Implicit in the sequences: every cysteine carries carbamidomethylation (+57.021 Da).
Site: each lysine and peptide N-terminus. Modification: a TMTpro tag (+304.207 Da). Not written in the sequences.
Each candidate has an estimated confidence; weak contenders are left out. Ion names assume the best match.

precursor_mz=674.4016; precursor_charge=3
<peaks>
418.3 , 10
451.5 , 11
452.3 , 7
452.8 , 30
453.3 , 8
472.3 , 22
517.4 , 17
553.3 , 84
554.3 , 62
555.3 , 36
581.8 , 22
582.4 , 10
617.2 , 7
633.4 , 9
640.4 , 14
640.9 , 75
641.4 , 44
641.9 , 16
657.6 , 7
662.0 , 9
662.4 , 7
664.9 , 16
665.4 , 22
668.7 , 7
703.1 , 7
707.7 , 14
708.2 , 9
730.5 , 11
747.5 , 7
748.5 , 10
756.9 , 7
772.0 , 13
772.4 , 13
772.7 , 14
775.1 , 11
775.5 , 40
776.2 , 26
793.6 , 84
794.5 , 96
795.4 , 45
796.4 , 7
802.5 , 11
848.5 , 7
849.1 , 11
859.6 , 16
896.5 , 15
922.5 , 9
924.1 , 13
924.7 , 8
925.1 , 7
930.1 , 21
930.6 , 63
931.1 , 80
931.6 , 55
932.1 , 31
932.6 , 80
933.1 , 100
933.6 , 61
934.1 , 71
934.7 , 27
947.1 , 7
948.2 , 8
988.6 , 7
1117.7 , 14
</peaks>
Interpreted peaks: 418.3 b_1, 452.8 y_5²⁺, 472.3 y_4, 517.4 y_6²⁺, 581.8 y_7²⁺, 617.2 b_3, 668.7 prec-H2O³⁺, 703.1 y_9²⁺, 730.5 b_4, 775.5 b_8²⁺, 802.5 y_11²⁺, 859.6 b_5, 924.1 b_11²⁺, 988.6 b_6, 1117.7 b_7
Top hit: LQALEEEKPSLR, strong, 90%
Mods: only the fixed ones; Formula: C77[13C]14H155N19[15N]4O27; Bonds covered: 8 of 11; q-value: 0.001; Residues whose order the peaks leave open: Q2-A3, P9-L11

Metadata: Sample source (organism): Macaca mulatta. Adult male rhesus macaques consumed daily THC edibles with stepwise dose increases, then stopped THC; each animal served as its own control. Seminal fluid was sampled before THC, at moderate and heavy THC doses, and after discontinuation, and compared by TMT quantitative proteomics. Sample conditions: run type: fraction series; material: seminal fluid; mixed conditions: pre-THC, moderate THC, heavy THC and post-discontinuation samples plus pooled reference. Protein digestion was performed with trypsin. The measurements were made on Orbitrap Fusion. The fragment scans are low resolution (about ±0.5 m/z).